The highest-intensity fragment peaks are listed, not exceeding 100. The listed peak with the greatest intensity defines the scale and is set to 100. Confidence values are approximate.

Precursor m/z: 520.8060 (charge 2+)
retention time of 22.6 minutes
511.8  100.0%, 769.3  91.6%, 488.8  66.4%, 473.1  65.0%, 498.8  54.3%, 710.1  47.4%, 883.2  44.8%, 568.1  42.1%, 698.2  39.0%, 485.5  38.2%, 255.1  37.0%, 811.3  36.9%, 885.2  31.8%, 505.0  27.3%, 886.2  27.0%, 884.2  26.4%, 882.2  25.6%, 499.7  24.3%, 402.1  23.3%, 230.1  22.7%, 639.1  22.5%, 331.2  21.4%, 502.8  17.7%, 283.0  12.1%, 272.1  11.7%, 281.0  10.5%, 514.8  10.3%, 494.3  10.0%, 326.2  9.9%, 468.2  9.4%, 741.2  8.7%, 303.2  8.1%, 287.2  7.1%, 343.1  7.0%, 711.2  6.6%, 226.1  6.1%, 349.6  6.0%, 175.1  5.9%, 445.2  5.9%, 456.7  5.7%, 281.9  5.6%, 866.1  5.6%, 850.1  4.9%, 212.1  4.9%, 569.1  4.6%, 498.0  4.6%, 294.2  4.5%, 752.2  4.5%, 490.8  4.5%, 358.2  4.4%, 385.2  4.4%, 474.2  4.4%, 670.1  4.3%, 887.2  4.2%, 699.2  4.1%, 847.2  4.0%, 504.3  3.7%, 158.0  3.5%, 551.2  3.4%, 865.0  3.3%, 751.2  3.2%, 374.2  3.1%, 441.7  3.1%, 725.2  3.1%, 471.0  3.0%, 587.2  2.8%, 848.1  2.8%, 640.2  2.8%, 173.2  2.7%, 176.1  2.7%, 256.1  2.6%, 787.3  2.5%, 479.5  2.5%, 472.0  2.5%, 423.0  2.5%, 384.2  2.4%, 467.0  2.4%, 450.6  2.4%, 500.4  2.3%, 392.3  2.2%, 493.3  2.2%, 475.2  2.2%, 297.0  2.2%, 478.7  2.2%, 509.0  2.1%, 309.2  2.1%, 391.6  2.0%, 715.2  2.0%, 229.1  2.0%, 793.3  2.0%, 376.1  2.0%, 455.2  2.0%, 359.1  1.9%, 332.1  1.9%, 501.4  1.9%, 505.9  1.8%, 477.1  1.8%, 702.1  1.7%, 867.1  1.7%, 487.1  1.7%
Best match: (+229.16)-TAAPQAPR, probability 99%
Modified residues: a TMT 6/10/11-plex tag on the N-terminus | Chemical formula: C42[13C]4H78N13[15N]O13 | Bonds covered: 6 of 7 | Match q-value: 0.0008 | Organism: Mus musculus | Order not shown by the fragments: P7-R8
Fragment matches:
272.1 → y2
303.2 → a1
331.2 → b1
343.1 → y3
374.2 → a2
384.2 → b2-H2O
402.1 → b2
445.2 → a3
471.0 → y4
473.1 → b3
474.2 → b3 isotope
511.8 → precursor-H2O++
551.2 → y5-NH3
568.1 → y5
569.1 → y5 isotope
639.1 → y6
640.2 → y6 isotope
698.2 → b5
699.2 → b5 isotope
710.1 → y7
711.2 → y7 isotope
751.2 → b6-H2O
752.2 → b6-NH3
769.3 → b6

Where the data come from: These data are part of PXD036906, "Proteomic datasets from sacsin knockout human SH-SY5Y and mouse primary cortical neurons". The origin of the sample is Mus musculus. Peptides were produced with trypsin as the protease. Ions fragmented via CID. Fragment m/z values are accurate only to about 0.5.